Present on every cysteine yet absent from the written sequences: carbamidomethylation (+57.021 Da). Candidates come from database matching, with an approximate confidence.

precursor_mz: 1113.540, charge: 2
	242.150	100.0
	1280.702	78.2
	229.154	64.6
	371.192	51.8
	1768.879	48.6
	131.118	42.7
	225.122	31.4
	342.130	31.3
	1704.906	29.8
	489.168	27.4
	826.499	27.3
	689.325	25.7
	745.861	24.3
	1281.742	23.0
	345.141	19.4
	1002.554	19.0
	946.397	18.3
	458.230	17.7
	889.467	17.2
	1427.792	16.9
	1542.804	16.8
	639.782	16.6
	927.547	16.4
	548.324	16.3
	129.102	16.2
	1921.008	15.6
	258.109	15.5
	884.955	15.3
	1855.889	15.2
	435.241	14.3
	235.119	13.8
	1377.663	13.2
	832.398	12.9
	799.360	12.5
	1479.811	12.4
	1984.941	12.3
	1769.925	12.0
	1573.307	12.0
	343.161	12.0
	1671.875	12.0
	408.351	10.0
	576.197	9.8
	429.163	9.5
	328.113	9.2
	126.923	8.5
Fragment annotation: 826.499 y7+, 927.547 y8+ +T, 1280.702 y12+, 1542.804 y14+ +DM[Oxidation], 1768.879 y16+ +PE, 884.955 y16++, 1855.889 y17+ +S, 1984.941 y18+ +E, 242.150 b2+ +LQ, 371.192 b3+ +E, 458.230 b4+ +S, 799.360 b7+ +PED, 946.397 b8+ +M[Oxidation], 225.122 b2-NH3+, 258.109 int QE, 342.130 int PED, 429.163 int SPED, 435.241 int PHTV, 489.168 int PEDM[Oxidation], 548.324 int PHTVI
Leading candidate: LQESPEDM[Oxidation]PAGQTPHTVILF
Confidence: probable, 90%
PTMs: oxidation on M8 | Elemental formula: C98H152N24O33S | Theoretical neutral mass: 2225.0674 Da | Cleavages seen: 8 of 19 | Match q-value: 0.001 | From protein: DNA replication licensing factor MCM4 (MCM4, P33991) | Residues: 354-373 | Species: Homo sapiens | Observed mass: 2225.065 Da | Residues whose order the peaks leave open: L1-Q2, P5-E6, P9-Q12, P14-F20

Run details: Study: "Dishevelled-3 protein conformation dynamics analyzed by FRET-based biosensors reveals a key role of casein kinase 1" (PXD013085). The sample material stems from Homo sapiens. Sample details: strain: HEK293; material: immunoprecipitated FLAG-DVL3 gel band from cells; genotype: FLAG-DVL3 overexpression; extract: in-gel trypsin/chymotrypsin digest, unenriched; method: nanoLC-MS/MS DDA HCD, 65 min gradient. The proteins underwent trypsin digestion. Fragmentation was carried out by HCD.